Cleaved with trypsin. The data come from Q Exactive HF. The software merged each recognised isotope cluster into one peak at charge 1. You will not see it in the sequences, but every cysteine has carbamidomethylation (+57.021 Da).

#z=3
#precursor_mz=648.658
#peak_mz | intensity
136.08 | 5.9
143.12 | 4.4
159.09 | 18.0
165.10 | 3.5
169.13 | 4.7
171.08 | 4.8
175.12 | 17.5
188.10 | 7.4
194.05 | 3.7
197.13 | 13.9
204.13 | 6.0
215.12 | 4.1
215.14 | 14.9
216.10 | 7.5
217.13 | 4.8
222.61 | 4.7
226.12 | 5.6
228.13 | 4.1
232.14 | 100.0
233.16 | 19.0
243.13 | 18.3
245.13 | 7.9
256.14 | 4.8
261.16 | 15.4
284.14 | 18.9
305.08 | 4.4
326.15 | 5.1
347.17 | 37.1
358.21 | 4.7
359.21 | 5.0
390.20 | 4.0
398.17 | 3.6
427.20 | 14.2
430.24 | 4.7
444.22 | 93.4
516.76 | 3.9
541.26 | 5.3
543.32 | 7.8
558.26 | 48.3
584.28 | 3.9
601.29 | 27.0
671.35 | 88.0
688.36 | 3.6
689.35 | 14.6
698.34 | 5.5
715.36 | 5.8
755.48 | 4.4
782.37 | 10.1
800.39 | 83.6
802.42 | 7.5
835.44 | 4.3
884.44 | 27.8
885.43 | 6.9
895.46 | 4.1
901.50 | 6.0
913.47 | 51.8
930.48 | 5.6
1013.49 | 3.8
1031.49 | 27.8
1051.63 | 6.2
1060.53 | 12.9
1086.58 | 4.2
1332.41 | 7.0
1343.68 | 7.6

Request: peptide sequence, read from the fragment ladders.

In neutral form, the 3+ precursor at m/z 648.658 has a mass of 1942.952 Da.

y series, reading in from the C-terminus, initial value water plus a proton (19.018):
y1 175.12: +156.10 = R
y2 232.14: +57.02 = G
y3 347.17: +115.03 = tentatively D
y4 444.22: +97.05 = P
y5 558.26: +114.04 = N
y6 671.35: +113.09 = L/I
y7 800.39: +129.04 = E
y8 913.47: +113.08 = L/I
y9 1060.53: +147.06 = F
y11 1343.68: +283.15 = a gap that fits P + W (order open)
MH+ minus the last y ion: 600.28 = a gap (residues unknown)

The b ladder begins at 1.007 (a proton) and is read from the N-terminus:
b2 216.10: +215.09 = a gap that fits N + T, or Q + S (order open)
b 601.29: +385.19 = a gap (residues unknown)
b 698.34: +97.05 = P
b 884.44: +186.10 = W
b 1031.49: +147.05 = F

So far the sequence reads (215.09 Da)(385.19 Da)PWFLELNP(115.03 Da)GR, with masses in place of the unread parts. Each L may be isoleucine.

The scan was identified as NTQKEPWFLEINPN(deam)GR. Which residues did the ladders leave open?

NT weighs 215.091, for the gap of 215.09.
QKE weighs 385.196, for the gap of 385.19.
N(deam) weighs 115.027, for the gap of 115.03.
Calculated mass 1942.954 Da; observed 1942.952 Da.

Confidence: almost certain
Peak labels: y2 232.14, y4 444.22, y6 671.35, y7 800.39, y8 913.47, y5 558.26, y3 347.17, b7 884.44, b8 1031.49, b5 601.29, int(FL-CO) 233.16, int(PW) 284.14, int(LE) 243.13, imm W 159.09, y1 175.12, int(FL) 261.16, int(LE-CO) 215.14, y4-NH3 427.20, y9 1060.53, y7-H2O 782.37, y11 1343.68, b2 216.10, a2 188.10, b15++ 885.43, b6 698.34, b3-H2O 326.15, int(PW-CO) 256.14, y4++ 222.61, y8-H2O 895.46, int(IN) 228.13, y2-NH3 215.12, int(FLE) 390.20, b5-NH3 584.28, b8-H2O 1013.49